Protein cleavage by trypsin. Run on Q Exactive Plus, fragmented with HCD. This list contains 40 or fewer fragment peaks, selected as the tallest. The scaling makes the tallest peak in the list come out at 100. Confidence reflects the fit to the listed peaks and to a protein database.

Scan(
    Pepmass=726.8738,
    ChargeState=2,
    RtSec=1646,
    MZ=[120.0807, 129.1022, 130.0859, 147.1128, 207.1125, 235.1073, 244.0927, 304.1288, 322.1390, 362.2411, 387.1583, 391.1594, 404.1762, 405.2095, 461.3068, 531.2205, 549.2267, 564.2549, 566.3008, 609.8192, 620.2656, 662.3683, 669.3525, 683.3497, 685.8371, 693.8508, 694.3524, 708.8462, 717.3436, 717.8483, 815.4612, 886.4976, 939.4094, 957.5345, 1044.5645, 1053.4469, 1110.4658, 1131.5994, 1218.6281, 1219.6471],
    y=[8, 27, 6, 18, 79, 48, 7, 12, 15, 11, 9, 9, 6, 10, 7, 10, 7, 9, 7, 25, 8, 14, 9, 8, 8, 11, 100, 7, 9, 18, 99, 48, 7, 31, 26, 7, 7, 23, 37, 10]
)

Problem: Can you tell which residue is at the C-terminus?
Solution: Residue: lysine (K).

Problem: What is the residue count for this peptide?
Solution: 14 residues in total.

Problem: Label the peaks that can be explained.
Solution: y1 +K (147.1128), y3 +SK (362.2411), y4 +V (461.3068), y7 +PEQ (815.4612), y8 +A (886.4976), y9 +A (957.5345), y10 +S (1044.5645), y11 +S (1131.5994), y11++ (566.3008), y12 +S (1218.6281), y12++ (609.8192), y13++ +F (683.3497), b2 +SF (235.1073), b3 +S (322.1390), y1-H2O (129.1022), y1-NH3 (130.0859), b3-H2O (304.1288), b4-H2O (391.1594), b6-H2O (549.2267), b7-H2O (620.2656), a2 (207.1125), internal-PEQVSK (669.3525), imm(F) (120.0807)

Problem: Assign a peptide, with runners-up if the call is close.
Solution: SFSSSAAPEQVSKK (almost certain, 99%)